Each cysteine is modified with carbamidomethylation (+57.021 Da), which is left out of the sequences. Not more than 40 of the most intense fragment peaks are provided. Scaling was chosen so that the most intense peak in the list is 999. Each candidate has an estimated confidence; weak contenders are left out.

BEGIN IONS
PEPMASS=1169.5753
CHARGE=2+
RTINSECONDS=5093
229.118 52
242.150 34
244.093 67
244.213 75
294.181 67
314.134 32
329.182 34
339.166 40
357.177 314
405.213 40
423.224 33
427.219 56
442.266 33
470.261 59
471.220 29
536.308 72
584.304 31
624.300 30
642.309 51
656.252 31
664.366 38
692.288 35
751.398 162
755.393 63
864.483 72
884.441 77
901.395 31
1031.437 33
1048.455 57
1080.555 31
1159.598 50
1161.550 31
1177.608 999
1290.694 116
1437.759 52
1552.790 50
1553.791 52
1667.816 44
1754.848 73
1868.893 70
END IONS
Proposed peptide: IDQLNSDDFIPSEISQLEFK (secure)
Chemical formula: C104H160N24O37; Explained intensity: 91%; Cleavages seen: 16 of 19; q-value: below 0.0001; Observed mass: 2337.136 Da; Residues whose order the peaks leave open: I1-D2, S12-E13, F19-K20
Fragment assignments:
ion	m/z
y(10)	1177.608
b(3)	357.177
y(6)	751.398
y(11)	1290.694
y(15)	1754.848
y(7)	864.483
y(4)	536.308
y(16)	1868.893
internal DQ	244.093
y(2)	294.181
b(4)	470.261
b(9)	1048.455
internal IPSE	427.219
y(13) M+1	1553.791
b(2)	229.118
y(12)	1437.759
internal PSEISQ	642.309
y(13)	1552.790
y(10)-18	1159.598
y(14)	1667.816
b(3)-18	339.166
y(3)-18	405.213
y(5)	664.366
a(3)	329.182
internal QL	242.150
y(3)	423.224
a(4)	442.266
b(9)-17	1031.437
internal PSE	314.134
b(8)	901.395
y(9)	1080.555
b(10)	1161.550
b(5)	584.304
internal DQLN	471.220

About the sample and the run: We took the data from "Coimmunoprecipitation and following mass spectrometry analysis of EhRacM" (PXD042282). The analysed material came from Entamoeba histolytica HM-1:IMSS. Sample conditions: strain: HM-1:IMSS; material: trophozoites; genotype: empty vector (pEhEx-HA mock); treatment: DSP crosslinking; medium: BIS medium; extract: anti-HA co-immunoprecipitation eluate. Protein cleavage by trypsin. The instrument in this experiment was Orbitrap Fusion Lumos.